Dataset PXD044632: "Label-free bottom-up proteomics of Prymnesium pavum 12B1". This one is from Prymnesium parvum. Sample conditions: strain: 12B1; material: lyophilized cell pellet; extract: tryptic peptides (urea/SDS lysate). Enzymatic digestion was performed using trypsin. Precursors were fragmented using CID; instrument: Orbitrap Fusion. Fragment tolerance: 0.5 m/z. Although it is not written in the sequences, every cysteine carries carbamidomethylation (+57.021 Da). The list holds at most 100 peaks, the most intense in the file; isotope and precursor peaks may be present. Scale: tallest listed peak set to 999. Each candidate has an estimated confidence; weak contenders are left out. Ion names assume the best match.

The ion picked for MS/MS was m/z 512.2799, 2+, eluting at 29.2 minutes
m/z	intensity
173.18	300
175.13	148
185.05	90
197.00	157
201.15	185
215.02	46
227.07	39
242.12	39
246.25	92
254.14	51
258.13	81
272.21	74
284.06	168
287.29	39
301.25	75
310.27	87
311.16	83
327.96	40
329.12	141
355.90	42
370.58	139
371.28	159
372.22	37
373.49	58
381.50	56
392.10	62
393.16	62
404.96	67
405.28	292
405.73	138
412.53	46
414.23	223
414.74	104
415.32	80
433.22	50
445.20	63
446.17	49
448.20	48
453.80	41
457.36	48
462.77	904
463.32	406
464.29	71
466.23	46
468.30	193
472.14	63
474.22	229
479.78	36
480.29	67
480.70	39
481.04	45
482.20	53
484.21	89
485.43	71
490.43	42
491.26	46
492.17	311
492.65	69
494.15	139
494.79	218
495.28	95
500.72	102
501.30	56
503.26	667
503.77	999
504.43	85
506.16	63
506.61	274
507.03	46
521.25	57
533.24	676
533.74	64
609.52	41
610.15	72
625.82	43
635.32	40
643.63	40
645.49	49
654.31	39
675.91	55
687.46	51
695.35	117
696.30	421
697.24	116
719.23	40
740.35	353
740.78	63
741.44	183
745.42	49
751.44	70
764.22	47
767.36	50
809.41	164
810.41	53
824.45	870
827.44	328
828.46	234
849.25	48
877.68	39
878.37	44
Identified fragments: 175.13 y1 +R, 371.28 y3 +PV, 740.35 y7, 827.44 y8 +S, 414.23 y8++, 462.77 y9++ +P, 197.00 b2 +VP, 284.06 b3 +S, 468.30 b5 +PS, 809.41 y8-H2O, 635.32 b7-H2O, 503.77 precursor-H2O++, 372.22 y3 M+1
Possible sequences:
1) VPSPSNAPVR (98%)
Chemical formula: C44H74N14O14; Monoisotopic mass: 1022.5509 Da; Mass error: -5.5 ppm; Matched intensity: 28%; Bond coverage: 6 of 9; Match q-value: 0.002; Source protein: Proteophosphoglycan ppg4 (AB1Y20_007543, A0AB34IXA5); Organism: Prymnesium parvum; Stretches of unproven order: P4-S5, N6-A7, P8-V9